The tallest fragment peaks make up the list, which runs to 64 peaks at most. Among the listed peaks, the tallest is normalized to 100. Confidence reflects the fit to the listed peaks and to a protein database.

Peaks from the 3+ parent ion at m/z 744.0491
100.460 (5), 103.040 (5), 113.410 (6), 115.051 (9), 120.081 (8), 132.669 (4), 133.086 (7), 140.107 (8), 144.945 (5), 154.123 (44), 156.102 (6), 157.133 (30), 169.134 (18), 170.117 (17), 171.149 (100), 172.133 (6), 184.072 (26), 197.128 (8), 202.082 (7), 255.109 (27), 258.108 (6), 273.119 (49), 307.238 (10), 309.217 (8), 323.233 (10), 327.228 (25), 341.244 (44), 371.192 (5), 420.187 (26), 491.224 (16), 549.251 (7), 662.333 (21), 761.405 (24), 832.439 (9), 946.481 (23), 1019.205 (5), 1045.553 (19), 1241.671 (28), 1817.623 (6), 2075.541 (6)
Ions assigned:
mz,ion
549.25,y5
662.33,y6 +I
761.41,y7 +V
832.44,y8 +A
946.48,y9 +N
1045.55,y10 +V
1241.67,y12 +PV
115.05,b1 +[Carbamyl]-A
202.08,b2 +S
273.12,b3 +A
420.19,b4 +F
491.22,b5 +A
184.07,b2-H2O
255.11,b3-H2O
169.13,int PV-CO
197.13,int PV
258.11,int QE
371.19,int LQE
120.08,imm. F
Best candidate: [Carbamyl]-ASAFALQEQPVVNAVIDDATK
Confidence in the match: highly likely, 90%
Molecular formula: C97H156N26O34; Calculated mass: 2229.1277 Da; Mass error: -1.0 ppm; Share of listed intensity explained: 49%; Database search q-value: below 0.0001; Source protein: Dihydrolipoyllysine-residue succinyltransferase component of 2-oxoglutarate dehydrogenase complex, mitochondrial (Dlst, Q9D2G2); Residues: 288-308; Species: Mus musculus; Stretches of unproven order: L6-Q9, P10-V11, D17-K21

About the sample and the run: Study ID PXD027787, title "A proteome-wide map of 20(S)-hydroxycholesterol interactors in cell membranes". The material is from Mus musculus. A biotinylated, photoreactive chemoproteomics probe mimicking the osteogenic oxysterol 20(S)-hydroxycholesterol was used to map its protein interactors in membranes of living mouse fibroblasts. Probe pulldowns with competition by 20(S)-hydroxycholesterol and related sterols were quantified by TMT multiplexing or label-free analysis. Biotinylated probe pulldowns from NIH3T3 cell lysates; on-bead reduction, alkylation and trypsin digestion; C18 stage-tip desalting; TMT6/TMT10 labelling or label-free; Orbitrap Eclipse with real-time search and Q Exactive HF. Sample conditions: strain: NIH3T3; material: cell lysate; extract: biotinylated 20(S)-hydroxycholesterol probe pulldown. Peptides were produced with trypsin as the protease. Peptides were fragmented with HCD.